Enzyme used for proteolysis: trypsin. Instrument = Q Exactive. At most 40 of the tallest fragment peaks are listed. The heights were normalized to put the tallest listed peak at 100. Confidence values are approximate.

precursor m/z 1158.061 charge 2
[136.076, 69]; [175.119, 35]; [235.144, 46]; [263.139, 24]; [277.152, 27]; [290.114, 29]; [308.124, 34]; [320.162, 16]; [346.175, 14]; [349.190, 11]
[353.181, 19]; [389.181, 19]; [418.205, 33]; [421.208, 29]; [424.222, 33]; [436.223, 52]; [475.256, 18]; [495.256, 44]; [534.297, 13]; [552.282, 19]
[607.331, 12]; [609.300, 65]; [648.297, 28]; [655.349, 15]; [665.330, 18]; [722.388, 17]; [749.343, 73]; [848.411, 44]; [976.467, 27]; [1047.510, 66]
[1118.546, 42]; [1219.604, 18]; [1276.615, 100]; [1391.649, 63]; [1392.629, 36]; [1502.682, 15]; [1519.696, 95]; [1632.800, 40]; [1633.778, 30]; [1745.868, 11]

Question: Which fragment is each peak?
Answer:
175.119  y1
418.205  y3
648.297  y5
749.343  y6
848.411  y7
976.467  y8
1047.510  y9
1118.546  y10
1219.604  y11
1276.615  y12
1391.649  y13
1519.696  y14
1632.800  y15
1745.868  y16
263.139  b2
320.162  b3
1502.682  y14-NH3
389.181  b4-H2O
665.330  b6-H2O
235.144  a2
277.152  internal-YL
290.114  internal-GSY-H2O
308.124  internal-GSY
421.208  internal-GSYL
136.076  Y immonium

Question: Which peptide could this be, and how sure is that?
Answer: YVGSYLLQDGTAAQVTTENER 99%

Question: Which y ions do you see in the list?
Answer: y1, y3, y5, y6, y7, y8, y9, y10, y11, y12, y13, y14, y15 and y16.

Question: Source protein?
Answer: Penicillin-binding protein 4* (pbpE, P32959), residues 374 to 394.

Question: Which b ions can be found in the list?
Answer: b2 and b3.

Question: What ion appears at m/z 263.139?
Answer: The peak at m/z 263.139 comes from b2, that is, the first 2 residues (YV), charge 1+.